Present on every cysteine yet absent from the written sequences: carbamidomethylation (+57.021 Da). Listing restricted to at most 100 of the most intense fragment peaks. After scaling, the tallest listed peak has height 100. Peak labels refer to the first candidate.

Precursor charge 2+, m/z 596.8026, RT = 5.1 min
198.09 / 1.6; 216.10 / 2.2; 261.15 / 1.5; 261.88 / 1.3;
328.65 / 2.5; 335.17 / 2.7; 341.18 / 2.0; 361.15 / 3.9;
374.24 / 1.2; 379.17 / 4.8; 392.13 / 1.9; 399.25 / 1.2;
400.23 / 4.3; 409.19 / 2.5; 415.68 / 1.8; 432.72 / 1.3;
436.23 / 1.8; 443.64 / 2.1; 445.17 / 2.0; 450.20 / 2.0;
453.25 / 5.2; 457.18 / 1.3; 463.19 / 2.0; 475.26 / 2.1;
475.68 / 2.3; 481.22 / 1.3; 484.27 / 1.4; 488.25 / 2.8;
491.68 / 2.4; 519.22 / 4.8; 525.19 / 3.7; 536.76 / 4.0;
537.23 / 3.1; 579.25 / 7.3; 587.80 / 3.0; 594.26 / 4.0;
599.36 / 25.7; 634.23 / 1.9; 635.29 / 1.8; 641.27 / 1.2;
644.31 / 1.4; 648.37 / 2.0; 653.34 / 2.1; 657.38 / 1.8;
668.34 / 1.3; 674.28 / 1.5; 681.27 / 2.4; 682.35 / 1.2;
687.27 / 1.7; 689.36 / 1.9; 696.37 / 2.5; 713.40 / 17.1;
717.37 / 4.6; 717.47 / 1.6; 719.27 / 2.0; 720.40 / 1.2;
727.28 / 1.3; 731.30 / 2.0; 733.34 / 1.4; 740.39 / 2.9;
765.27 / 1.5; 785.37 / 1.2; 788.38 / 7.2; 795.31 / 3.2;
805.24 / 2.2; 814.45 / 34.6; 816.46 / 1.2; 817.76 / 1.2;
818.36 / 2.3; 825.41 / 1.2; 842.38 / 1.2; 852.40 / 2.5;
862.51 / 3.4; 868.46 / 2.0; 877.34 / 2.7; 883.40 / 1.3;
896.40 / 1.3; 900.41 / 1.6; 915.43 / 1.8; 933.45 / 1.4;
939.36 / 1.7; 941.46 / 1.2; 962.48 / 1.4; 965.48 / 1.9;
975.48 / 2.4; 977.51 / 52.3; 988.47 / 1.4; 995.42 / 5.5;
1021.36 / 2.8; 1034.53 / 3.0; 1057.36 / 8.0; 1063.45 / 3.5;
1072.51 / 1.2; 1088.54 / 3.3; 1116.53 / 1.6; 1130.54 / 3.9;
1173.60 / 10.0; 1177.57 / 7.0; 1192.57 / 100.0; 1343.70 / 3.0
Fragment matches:
374.24: y3
599.36: y5
713.40: y6
814.45: y7
977.51: y8
216.10: b2
379.17: b3
594.26: b5
696.37: y6-NH3
1088.54: y9-NH3
198.09: b2-H2O
361.15: b3-H2O
674.28: b6-NH3
915.43: b8-NH3
587.80: precursor-H2O²⁺
453.25: internal NPQI
Top hit: SQYTNPQINK (0.99)
Modified residues: none | Calculated monoisotopic mass: 1191.5884 Da | Precursor mass error: +1.9 ppm | Share of listed intensity explained: 35% | Backbone bonds with an ion: 5 of 9 | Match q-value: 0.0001 | Neutral mass: 1191.591 Da

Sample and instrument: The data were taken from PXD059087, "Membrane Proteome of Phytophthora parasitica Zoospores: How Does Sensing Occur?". Origin (species): Phytophthora nicotianae. Digestion enzyme: trypsin. Tandem mass spectra were obtained on timsTOF Pro.